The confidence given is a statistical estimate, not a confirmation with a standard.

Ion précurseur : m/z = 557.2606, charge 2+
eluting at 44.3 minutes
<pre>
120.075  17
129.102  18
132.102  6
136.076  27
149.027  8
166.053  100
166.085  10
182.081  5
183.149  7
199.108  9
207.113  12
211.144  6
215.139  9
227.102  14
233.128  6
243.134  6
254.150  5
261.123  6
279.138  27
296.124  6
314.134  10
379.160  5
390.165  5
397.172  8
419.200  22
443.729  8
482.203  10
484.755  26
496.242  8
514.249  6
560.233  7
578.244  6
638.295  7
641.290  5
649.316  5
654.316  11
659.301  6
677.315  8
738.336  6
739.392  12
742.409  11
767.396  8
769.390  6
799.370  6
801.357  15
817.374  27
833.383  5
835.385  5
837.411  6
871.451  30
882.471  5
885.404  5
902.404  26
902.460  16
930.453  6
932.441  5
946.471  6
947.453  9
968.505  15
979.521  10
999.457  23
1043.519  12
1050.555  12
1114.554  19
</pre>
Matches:
1. YPESTVGTLM[Oxidation] [0.99]
PTMs: oxidation on M10
Chemical formula: C48H76N10O18S
Theoretical neutral mass: 1112.5060 Da
Error: +0.6 ppm
Share of listed intensity explained: 39%
Cleavages seen: 6 of 9
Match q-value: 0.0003
Taxon: Homo sapiens
Measured neutral mass: 1112.507 Da
Interpreted peaks: 136.076 imm. Y, 166.053 y1, 215.139 y2-CH4SO, 233.128 a2, 261.123 b2, 279.138 y2, 296.124 internal PES-H2O, 314.134 internal PES, 390.165 b3, 419.200 y4-H2O, 514.249 internal PESTV, 560.233 b5-H2O, 578.244 b5, 649.316 a6, 659.301 b6-H2O, 677.315 b6, 817.374 b8-H2O, 835.385 b8, 930.453 b9-H2O, 932.441 y9-H2O
Probable co-eluting peptide: LPTYGVHYY, 2+, precursor 556.78. Ions: 182.081 y1, 211.144 b2, 482.203 y3, 638.295 y5, 801.357 y6, 902.404 y7, 999.457 y8

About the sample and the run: The sample comes from Homo sapiens. The sample: strain: C1R.B*35:01; material: B-lymphoblastoid cells; genotype: transfected with HLA-B*35:01; treatment: uninfected; extract: HLA class I peptides immunopurified with W6/32 antibody; fraction: pool 8. Proteolytic digestion was not part of the sample preparation. The data come from Q Exactive.